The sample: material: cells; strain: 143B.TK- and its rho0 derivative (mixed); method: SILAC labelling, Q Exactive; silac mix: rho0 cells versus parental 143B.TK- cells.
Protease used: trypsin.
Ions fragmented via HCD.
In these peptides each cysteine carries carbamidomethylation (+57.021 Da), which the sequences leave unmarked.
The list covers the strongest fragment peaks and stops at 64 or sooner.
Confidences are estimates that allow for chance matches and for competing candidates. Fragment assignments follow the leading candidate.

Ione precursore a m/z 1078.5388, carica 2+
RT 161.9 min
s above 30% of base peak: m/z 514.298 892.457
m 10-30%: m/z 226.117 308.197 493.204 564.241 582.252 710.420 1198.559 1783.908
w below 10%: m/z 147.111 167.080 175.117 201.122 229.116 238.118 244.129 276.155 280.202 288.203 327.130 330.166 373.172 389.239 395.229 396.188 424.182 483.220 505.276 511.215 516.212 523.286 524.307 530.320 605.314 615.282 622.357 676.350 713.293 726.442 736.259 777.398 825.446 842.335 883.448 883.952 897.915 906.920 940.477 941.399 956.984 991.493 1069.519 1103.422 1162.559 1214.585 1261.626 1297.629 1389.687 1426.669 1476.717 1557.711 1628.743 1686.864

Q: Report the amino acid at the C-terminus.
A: K (lysine).

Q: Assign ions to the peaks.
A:
m/z 147.111: y1
m/z 276.155: y2
m/z 389.239: y3
m/z 605.314: y5
m/z 676.350: y6
m/z 777.398: y7
m/z 991.493: y9
m/z 1162.559: y11
m/z 1261.626: y12
m/z 1389.687: y13
m/z 1476.717: y14
m/z 1686.864: y16
m/z 1783.908: y17
m/z 892.457: y17++
m/z 956.984: y18++
m/z 244.129: b2
m/z 373.172: b3
m/z 883.448: y17-H2O++
m/z 883.952: y17-NH3++
m/z 226.117: b2-H2O
m/z 201.122: internal IS
m/z 229.116: internal VE
m/z 308.197: internal PPI
m/z 330.166: internal SEL
m/z 395.229: internal PPIS
m/z 523.286: internal PPISQ
m/z 622.357: internal PPISQV

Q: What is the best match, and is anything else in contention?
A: (carb)-TVEPPISQVGNVDTASELEK 0.99

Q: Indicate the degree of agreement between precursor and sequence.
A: Calculated m/z 1078.5395 implies an error of -0.7 ppm.